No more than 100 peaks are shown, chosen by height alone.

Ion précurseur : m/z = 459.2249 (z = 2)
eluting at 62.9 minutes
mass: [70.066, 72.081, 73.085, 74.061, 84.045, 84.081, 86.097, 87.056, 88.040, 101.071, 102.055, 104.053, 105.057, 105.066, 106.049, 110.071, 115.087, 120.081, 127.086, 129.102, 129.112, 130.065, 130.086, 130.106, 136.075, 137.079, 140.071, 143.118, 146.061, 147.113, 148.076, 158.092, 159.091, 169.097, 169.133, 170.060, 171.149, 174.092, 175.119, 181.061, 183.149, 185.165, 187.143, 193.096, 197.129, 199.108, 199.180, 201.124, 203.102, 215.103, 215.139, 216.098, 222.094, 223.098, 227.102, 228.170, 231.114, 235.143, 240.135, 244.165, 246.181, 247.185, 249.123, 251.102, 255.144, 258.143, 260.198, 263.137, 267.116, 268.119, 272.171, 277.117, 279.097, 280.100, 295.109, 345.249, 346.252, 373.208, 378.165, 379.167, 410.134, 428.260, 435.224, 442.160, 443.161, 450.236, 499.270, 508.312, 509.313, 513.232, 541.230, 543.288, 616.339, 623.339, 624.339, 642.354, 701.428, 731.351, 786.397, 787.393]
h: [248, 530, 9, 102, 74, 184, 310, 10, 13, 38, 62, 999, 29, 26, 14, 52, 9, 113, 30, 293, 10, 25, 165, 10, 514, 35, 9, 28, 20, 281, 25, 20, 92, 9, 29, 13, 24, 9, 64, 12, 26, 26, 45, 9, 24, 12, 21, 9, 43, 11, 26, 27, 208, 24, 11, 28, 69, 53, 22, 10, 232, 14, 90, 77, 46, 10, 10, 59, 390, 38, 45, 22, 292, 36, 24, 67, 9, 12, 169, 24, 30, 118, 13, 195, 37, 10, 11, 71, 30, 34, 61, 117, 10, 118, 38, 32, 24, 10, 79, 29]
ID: MYDYVVK - very high, 99%
Mods: none
Error: -1.3 ppm
Share of listed intensity explained: 65%
Backbone bonds with an ion: 6 of 6
Neutral mass: 916.435 Da
Order taken from the database: none
Annotated peaks:
104.053 imm. M
72.081 imm. V
136.075 imm. Y
267.116 a2
129.102 y1-18
279.097 int(YD)
147.113 y1
246.181 y2
442.160 int(YDY)
84.081 imm. K-17
378.165 int(DYV)
130.086 y1-17
623.339 y5
786.397 y6
251.102 int(YD-28)
508.312 y4
345.249 y3
541.230 int(YDYV)
263.137 int(YV)
235.143 int(YV-28)
268.119 a2 M+1
624.339 y5 M+1
443.161 int(YDY) M+1
280.100 int(YD) M+1
137.079 imm. Y M+1
410.134 b3
509.313 y4 M+1
105.057 imm. M M+1
228.170 y2-18
379.167 int(DYV) M+1
295.109 b2
247.185 y2 M+1
88.040 imm. D
73.085 imm. V M+1
346.252 y3 M+1

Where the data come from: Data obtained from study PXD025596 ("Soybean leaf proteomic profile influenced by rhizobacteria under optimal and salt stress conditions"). Sample source (organism): Glycine max. Recorded for this sample: material: leaf; setting: growth chamber, vermiculite; time: 28 days after planting. The protease used was trypsin. The peptides were measured on Q Exactive HF.